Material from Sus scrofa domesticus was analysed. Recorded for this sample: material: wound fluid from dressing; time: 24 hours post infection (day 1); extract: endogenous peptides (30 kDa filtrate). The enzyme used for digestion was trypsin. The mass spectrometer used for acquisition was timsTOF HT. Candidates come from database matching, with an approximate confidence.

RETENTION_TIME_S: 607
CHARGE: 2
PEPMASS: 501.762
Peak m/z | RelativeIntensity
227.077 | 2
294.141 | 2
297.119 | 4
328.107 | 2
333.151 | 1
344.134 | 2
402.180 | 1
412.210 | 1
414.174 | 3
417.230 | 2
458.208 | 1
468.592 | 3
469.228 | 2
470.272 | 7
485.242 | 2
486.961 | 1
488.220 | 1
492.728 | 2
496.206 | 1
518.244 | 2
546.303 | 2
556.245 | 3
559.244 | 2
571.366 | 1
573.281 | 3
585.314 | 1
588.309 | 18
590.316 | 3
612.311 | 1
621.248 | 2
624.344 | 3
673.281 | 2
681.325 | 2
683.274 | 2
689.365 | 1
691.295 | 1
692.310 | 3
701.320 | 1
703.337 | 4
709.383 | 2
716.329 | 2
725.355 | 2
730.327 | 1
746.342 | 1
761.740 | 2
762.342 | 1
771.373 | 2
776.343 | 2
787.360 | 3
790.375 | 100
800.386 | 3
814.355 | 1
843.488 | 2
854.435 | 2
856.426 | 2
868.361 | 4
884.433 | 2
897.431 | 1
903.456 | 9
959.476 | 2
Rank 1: VISDARENV
Confidence: near certain
PTMs: none; Elemental formula: C41H71N13O16; Monoisotopic mass: 1001.5142 Da; Order not fixed by the main ion series: A5-V9
Matched peaks:
- y5, 588.309
- y6, 703.337
- y7, 790.375
- y8, 903.456
- b6-18, 624.344